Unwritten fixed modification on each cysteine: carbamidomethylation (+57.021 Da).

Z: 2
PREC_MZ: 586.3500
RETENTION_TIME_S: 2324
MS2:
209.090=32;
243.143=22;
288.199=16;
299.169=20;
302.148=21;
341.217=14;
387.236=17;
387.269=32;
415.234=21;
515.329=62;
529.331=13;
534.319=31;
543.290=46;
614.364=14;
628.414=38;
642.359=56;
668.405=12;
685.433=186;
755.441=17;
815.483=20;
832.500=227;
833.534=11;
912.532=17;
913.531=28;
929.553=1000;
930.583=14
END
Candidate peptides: {"NKPFGIQVIR": "99%"}
PTMs: none | Share of listed intensity explained: 92% | Bond coverage: 8 of 9 | Measured neutral mass: 1170.685 Da | Stretches of unproven order: I9-R10
Explained peaks: 243.14 is b(2); 288.20 is y(2); 299.17 is int(GIQ); 302.15 is int(PFG); 341.22 is int(IQV); 387.27 is y(3); 415.23 is int(PFGI); 515.33 is y(4); 529.33 is y(9)++; 543.29 is int(PFGIQ); 628.41 is y(5); 642.36 is int(PFGIQV); 668.41 is y(6)-NH3; 685.43 is y(6); 815.48 is y(7)-NH3; 832.50 is y(7); 912.53 is y(8)-NH3; 929.55 is y(8)

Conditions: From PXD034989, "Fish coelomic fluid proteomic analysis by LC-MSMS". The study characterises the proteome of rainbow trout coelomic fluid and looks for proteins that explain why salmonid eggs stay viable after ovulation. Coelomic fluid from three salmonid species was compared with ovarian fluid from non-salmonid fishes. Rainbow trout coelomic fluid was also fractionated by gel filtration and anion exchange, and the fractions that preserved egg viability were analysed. Enzyme: trypsin. For these measurements the instrument was timsTOF Pro.